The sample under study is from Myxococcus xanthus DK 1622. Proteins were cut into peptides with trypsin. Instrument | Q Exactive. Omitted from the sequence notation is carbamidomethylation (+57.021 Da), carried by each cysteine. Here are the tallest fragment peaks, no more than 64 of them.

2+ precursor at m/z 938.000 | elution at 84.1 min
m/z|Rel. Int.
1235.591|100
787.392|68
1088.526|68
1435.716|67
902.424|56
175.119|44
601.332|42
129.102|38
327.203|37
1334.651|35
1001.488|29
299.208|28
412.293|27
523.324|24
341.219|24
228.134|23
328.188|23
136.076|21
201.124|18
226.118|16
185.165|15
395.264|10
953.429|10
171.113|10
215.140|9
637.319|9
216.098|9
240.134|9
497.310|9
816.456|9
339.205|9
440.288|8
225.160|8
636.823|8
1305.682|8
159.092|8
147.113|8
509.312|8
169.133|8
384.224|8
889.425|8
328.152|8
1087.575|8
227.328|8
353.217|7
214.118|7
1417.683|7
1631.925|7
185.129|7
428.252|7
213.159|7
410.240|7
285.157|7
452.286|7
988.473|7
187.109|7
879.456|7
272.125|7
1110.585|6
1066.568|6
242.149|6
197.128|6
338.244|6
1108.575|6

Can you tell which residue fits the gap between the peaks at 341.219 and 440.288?
The match is valine (V): gap 99.069, residue mass 99.068.

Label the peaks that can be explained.
mz,ion
175.119,y1 +R
601.332,y5
787.392,y7 +GE
902.424,y8 +D
1001.488,y9 +V
1088.526,y10 +S
1235.591,y11 +F
1334.651,y12 +V
1435.716,y13 +T
171.113,b2 +LG
341.219,b4 +LG
440.288,b5 +V
1417.683,y13-H2O
523.324,b6-H2O
412.293,a5
187.109,int. SV
201.124,int. VT
228.134,int. GLG
272.125,int. VDG
327.203,int. GLGV
328.152,int. EPT

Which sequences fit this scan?
LGLGVTVFSVDGEPTVER
Match confidence: 99%

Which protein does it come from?
Alcohol dehydrogenase, iron-containing (MXAN_2881, Q1D8D1), residues 61 to 78.

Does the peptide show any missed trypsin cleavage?
None.